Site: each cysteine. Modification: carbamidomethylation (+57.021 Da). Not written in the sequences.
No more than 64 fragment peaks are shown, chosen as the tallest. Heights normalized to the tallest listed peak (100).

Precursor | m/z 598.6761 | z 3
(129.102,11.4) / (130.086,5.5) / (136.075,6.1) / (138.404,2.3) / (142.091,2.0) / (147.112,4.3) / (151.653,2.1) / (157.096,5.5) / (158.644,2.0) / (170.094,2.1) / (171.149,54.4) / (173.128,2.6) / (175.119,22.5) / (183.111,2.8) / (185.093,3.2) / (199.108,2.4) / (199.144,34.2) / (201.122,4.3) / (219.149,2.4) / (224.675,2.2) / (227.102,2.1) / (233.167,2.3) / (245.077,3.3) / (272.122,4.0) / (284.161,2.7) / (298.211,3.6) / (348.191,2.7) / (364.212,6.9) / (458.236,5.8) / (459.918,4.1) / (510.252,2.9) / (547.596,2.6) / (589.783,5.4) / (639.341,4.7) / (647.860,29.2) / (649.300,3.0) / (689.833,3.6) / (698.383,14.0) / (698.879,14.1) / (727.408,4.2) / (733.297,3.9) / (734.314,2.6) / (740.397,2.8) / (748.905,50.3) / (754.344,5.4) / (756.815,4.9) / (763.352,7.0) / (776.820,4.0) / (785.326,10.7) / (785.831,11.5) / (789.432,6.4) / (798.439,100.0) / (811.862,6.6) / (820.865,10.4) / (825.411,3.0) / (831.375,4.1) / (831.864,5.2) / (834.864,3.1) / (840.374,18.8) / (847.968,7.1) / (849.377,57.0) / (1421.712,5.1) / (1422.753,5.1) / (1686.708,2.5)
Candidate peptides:
#1 VVVTTPELLDRIPADR, confident, 99%
PTMs: none; Chemical formula: C79H136N22O25; Backbone bonds with an ion: 8 of 15; Organism: Bacillus atrophaeus
Peak annotations: 171.149: a2+, 173.128: internal-VT-CO, 175.119: y1+, 183.111: internal-VT-H2O, 199.108: internal-TP, 199.144: b2+, 201.122: internal-VT, 227.102: internal-PE, 298.211: b3+, 364.212: y6++, 458.236: y4+, 639.341: y11-NH3++, 647.860: y11++, 698.383: y12++, 698.879: y12++ 13C, 727.408: y6+, 740.397: y13-NH3++, 748.905: y13++, 789.432: y14-H2O++, 798.439: y14++, 825.411: y7-NH3+, 847.968: y15++

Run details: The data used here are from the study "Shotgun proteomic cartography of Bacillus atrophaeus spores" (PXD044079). Sample: Bacillus atrophaeus ATCC 9372. Sample conditions: strain: ATCC 9372; material: spores; extract: SDS-PAGE single band, trypsin digest. The peptides result from digestion with trypsin. The instrument in this experiment was Q Exactive HF.